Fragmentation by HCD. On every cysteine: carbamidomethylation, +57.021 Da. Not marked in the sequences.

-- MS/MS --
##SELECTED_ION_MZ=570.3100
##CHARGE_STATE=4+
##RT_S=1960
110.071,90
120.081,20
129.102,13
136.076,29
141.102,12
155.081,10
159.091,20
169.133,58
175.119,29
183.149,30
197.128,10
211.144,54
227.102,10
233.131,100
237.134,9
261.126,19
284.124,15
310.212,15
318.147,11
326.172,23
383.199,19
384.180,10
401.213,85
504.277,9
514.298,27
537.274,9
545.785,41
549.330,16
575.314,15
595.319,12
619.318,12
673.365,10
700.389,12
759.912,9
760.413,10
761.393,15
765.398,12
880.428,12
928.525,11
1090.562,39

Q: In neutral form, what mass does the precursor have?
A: It comes to 2277.211 Da, via (m/z − 1.00728) × 4.

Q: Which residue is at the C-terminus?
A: Arginine [R].

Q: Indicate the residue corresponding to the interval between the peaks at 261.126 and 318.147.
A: Observed 57.021, residue mass 57.021, matched to glycine (G).

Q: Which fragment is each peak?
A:
H immonium 110.071
GP internal 155.081
y_1 175.119
PL-CO internal 183.149
b_2-CH4SO 197.128
PL internal 211.144
PE internal 227.102
a_2 233.131
VH internal 237.134
b_2 261.126
GPE internal 284.124
PLV internal 310.212
b_3 318.147
PEV internal 326.172
y_6++ 383.199
y_3 401.213
y_4 514.298
y_9-NH3++ 537.274
y_9++ 545.785
y_10++ 595.319
y_18+++ 673.365
y_12++ 700.389
y_13-H2O++ 759.912
y_13-H2O++ isotope 760.413
y_6 765.398
y_7 880.428
y_9 1090.562

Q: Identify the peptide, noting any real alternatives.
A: M(ox)IGPEVVHPLVPLDNHIPER
Reliability: 0.90

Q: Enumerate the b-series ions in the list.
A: b2 and b3.

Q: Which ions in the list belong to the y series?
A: y1, y3, y4, y6, y7, y9, y10, y12 and y18.

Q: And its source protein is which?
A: Syndecan-4 (SDC4, P31431), residues 73 to 92.